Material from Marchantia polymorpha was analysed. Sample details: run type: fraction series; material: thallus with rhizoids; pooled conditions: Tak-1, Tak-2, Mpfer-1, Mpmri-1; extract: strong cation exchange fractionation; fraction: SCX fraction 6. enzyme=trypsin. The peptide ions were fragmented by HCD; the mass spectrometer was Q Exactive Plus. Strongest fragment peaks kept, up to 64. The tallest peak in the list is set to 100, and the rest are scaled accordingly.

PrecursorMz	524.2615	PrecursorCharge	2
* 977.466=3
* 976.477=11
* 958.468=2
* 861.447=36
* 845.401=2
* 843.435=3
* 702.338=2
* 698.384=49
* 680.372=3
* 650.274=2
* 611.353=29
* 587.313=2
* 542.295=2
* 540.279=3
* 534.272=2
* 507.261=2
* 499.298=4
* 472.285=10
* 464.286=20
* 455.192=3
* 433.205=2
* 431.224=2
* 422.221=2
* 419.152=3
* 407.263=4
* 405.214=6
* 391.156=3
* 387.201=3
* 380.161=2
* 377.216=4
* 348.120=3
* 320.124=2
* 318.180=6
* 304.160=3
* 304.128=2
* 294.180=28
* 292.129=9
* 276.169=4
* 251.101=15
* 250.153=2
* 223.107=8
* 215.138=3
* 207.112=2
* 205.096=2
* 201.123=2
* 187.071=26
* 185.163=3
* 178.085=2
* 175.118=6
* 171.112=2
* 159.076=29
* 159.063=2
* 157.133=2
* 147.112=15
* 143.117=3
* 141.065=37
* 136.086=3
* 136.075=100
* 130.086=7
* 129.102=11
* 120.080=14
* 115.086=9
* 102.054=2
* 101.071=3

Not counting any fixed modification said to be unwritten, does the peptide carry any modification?
No.

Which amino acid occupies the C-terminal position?
Lysine, written K.

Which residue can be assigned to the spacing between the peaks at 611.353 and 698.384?
Between the peaks lies a gap of 87.031, matching serine (S), for which the residue mass is 87.032.

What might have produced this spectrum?
ADYSFGLFK
How sure: near certain, 99%

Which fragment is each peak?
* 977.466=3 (unknown)
* 976.477=11 (y8)
* 958.468=2 (y8-H2O)
* 861.447=36 (y7)
* 845.401=2 (unknown)
* 843.435=3 (y7-H2O)
* 702.338=2 (unknown)
* 698.384=49 (y6)
* 680.372=3 (y6-H2O)
* 650.274=2 (unknown)
* 611.353=29 (y5)
* 587.313=2 (unknown)
* 542.295=2 (unknown)
* 540.279=3 (unknown)
* 534.272=2 (unknown)
* 507.261=2 (unknown)
* 499.298=4 (unknown)
* 472.285=10 (unknown)
* 464.286=20 (y4)
* 455.192=3 (internal YSFG)
* 433.205=2 (unknown)
* 431.224=2 (y7^2)
* 422.221=2 (y7-H2O^2)
* 419.152=3 (b4-H2O)
* 407.263=4 (y3)
* 405.214=6 (internal SFGL)
* 391.156=3 (unknown)
* 387.201=3 (unknown)
* 380.161=2 (unknown)
* 377.216=4 (unknown)
* 348.120=3 (unknown)
* 320.124=2 (unknown)
* 318.180=6 (internal FGL)
* 304.160=3 (unknown)
* 304.128=2 (unknown)
* 294.180=28 (y2)
* 292.129=9 (internal SFG)
* 276.169=4 (y2-H2O)
* 251.101=15 (internal YS)
* 250.153=2 (unknown)
* 223.107=8 (internal YS-CO)
* 215.138=3 (unknown)
* 207.112=2 (unknown)
* 205.096=2 (internal FG)
* 201.123=2 (unknown)
* 187.071=26 (b2)
* 185.163=3 (unknown)
* 178.085=2 (unknown)
* 175.118=6 (unknown)
* 171.112=2 (internal GL)
* 159.076=29 (a2)
* 159.063=2 (unknown)
* 157.133=2 (unknown)
* 147.112=15 (y1)
* 143.117=3 (internal GL-CO)
* 141.065=37 (unknown)
* 136.086=3 (unknown)
* 136.075=100 (Imm-Y)
* 130.086=7 (y1-NH3)
* 129.102=11 (y1-H2O)
* 120.080=14 (Imm-F)
* 115.086=9 (unknown)
* 102.054=2 (unknown)
* 101.071=3 (unknown)
Apparently also in the isolation window: ISNVAGIIVDDPSLR [z=3] - y1 175.12, b2 201.12, y4 472.29, b6 542.30, y5 587.31, y6 702.34